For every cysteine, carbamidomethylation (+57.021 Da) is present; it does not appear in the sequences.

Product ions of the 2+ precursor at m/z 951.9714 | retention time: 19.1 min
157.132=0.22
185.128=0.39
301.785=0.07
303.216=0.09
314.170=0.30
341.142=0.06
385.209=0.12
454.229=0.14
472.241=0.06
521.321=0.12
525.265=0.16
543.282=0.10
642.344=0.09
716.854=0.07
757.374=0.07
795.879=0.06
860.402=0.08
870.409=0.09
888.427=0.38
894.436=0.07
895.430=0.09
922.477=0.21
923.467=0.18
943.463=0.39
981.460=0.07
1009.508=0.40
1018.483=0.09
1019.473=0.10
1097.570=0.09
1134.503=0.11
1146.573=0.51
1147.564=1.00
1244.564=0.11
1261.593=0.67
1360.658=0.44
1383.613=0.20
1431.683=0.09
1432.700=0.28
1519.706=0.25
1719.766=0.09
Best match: ALEASAVDHSSNAEAFRK (confidence 0.99)
Modified residues: none; Monoisotopic mass: 1901.9232 Da; Precursor error: +2.7 ppm; Explained intensity: 60%; Backbone bonds with an ion: 11 of 17; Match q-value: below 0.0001; Protein: CCT-beta (SMACR_03648, A0A8S9A137); Location: 92-109; Neutral mass: 1901.928 Da; Residues whose order the peaks leave open: A1-L2, S11-E14, A15-F16, R17-K18
Peaks accounted for: 157.132 (a2), 185.128 (b2), 303.216 (y2), 314.170 (b3), 385.209 (b4), 454.229 (b5-H2O), 472.241 (b5), 521.321 (y4), 525.265 (b6-H2O), 543.282 (b6), 642.344 (b7), 757.374 (b8), 870.409 (b17-NH3(2+)), 894.436 (b9), 922.477 (y8), 943.463 (parent-NH3(2+)), 981.460 (b10), 1009.508 (y9), 1146.573 (y10), 1244.564 (y11-NH3), 1261.593 (y11), 1360.658 (y12), 1431.683 (y13)

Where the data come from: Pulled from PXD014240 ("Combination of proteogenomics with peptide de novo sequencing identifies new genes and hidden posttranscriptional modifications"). Species: Sordaria macrospora. Experimental condition: strain: R19027 (wild type); genotype: wild type; genome: PRJNA391581; material: mycelium; time: 7 days; medium: BMM liquid medium; method: trypsin digestion, pH 8. Digestion was done with trypsin.